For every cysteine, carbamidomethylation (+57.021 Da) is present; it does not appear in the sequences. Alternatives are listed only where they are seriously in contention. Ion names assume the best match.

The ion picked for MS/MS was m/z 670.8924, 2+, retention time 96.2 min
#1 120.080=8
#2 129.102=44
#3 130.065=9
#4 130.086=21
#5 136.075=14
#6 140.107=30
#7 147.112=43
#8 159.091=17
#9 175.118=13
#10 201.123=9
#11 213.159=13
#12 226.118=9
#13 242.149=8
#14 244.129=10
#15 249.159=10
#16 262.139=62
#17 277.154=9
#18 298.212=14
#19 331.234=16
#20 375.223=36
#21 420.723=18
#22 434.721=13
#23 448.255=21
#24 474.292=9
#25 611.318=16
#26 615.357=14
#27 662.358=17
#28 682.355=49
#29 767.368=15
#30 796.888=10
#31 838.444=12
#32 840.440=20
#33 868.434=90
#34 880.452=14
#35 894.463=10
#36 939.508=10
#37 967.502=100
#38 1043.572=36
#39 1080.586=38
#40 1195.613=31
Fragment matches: 147.112: y1, 331.234: y2, 1043.572: y9, 298.212: b2, 129.102: y1-H2O, 130.086: y1-NH3, 880.452: b8-NH3
Ranked matches: {"LK(prop)GDDLQAIK(prop)K": 0.40}
Measured neutral mass: 1339.770 Da

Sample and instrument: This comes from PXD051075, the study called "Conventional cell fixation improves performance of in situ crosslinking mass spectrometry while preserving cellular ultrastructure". Species in the dataset: Escherichia coli and Homo sapiens. Digestion protease: trypsin. The instrument was Orbitrap Eclipse, and the fragmentation method was HCD.